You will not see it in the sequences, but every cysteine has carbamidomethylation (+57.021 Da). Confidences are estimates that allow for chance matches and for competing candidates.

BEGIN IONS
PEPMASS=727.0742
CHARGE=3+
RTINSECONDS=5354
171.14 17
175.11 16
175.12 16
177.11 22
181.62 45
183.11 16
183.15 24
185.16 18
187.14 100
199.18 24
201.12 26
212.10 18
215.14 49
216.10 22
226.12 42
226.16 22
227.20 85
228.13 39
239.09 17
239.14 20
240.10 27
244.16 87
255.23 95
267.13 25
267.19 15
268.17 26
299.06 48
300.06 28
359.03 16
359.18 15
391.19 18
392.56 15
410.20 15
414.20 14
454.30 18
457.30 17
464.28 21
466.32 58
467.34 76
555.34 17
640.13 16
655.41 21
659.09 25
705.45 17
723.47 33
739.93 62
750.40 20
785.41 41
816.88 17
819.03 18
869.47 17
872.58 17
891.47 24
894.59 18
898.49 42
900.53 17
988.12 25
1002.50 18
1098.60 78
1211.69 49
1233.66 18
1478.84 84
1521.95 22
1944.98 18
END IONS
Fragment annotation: y1+ at 175.12; a2+ at 187.14; b2+ at 215.14; int PGL at 268.17; int INM at 359.18; y13++ at 739.93; y6+ at 785.41; y15++ at 869.47; y7+ at 898.49; y9+ at 1098.60; y10+ at 1211.69; y13+ at 1478.84
Likeliest peptide: TIINMQPGLISLIMQHLTR, probability 90%
Mods: none
Formula: C96H167N27O26S2
Theoretical neutral mass: 2178.2017 Da
Matched intensity: 29%
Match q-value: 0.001
Protein: Dual E2 ubiquitin-conjugating enzyme/E3 ubiquitin-protein ligase BIRC6 (Bruce, A0A0B4KG50)
Residues whose order the peaks leave open: T1-I2, I3-N4, M5-Q6, P7-L9, S11-L12, M14-T18

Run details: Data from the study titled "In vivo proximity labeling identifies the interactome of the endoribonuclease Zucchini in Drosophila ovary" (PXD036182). The sample was sourced from Drosophila melanogaster. TurboID proximity labeling in Drosophila ovaries was used to map the proximal proteome of the piRNA biogenesis endoribonuclease Zucchini (Zuc). Biotinylated peptides from ovaries expressing Zuc-TurboID were compared with a control TurboID construct, here a nuclear export signal (NES) TurboID. The sample: material: ovary; genotype: transgenic Zucchini-TurboID; treatment: bait: Zucchini-TurboID; extract: streptavidin-enriched biotinylated peptides. Enzyme: trypsin. Instrument: Orbitrap Eclipse (fragmentation by HCD).